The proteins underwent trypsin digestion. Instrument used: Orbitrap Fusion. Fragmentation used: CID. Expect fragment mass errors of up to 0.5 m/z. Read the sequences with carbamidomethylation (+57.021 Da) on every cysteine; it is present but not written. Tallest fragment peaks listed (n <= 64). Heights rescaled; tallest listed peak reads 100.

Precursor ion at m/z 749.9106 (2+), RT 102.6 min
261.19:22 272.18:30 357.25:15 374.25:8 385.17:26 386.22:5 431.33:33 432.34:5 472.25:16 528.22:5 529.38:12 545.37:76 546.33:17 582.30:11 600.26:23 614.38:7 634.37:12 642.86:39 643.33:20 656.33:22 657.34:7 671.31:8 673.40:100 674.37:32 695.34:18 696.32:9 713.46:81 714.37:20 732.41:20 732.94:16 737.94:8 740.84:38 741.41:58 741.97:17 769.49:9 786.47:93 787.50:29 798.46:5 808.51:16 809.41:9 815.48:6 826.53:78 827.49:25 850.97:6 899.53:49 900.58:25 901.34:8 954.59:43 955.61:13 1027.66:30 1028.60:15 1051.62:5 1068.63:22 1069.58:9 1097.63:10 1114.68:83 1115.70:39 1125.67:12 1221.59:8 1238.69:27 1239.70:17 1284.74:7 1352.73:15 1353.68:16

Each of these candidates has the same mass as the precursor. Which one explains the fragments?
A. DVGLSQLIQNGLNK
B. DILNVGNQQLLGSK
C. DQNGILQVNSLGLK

A (DVGLSQLIQNGLNK). Matched b and y ions stand at 23 for A, 1 for B and 5 for C.

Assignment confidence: 0.99
Peak assignments: y2 at 261.19 | y3 at 374.25 | y4 at 431.33 | y5 at 545.37 | y6 at 673.40 | y7 at 786.47 | y8 at 899.53 | y9 at 1027.66 | y10 at 1114.68 | y11^2 at 614.38 | y12 at 1284.74 | y12^2 at 642.86 | b3 at 272.18 | b4 at 385.17 | b5 at 472.25 | b6 at 600.26 | b7 at 713.46 | b8 at 826.53 | b9 at 954.59 | b10 at 1068.63 | b11 at 1125.67 | b12 at 1238.69 | b13 at 1352.73 | y5-NH3 at 528.22 | y6-NH3 at 656.33 | y7-NH3 at 769.49 | b6-H2O at 582.30 | b7-H2O at 695.34 | b8-H2O at 808.51 | b10-NH3 at 1051.62 | b12-NH3 at 1221.59 | a8 at 798.46 | a4 or y3-NH3 at 357.25 | y10-NH3 or a11 at 1097.63 | prec-H2O^2 at 741.41 | b4 13C at 386.22 | y4 13C at 432.34 | y5 13C at 546.33 | y6-NH3 13C at 657.34 | y6 13C at 674.37 | b7-H2O 13C at 696.32 | b7 13C at 714.37 | y7 13C at 787.50 | b8-H2O 13C at 809.41 | b8 13C at 827.49 | y8 13C at 900.58 | b9 13C at 955.61 | y9 13C at 1028.60 | b10 13C at 1069.58 | y10 13C at 1115.70 | b12 13C at 1239.70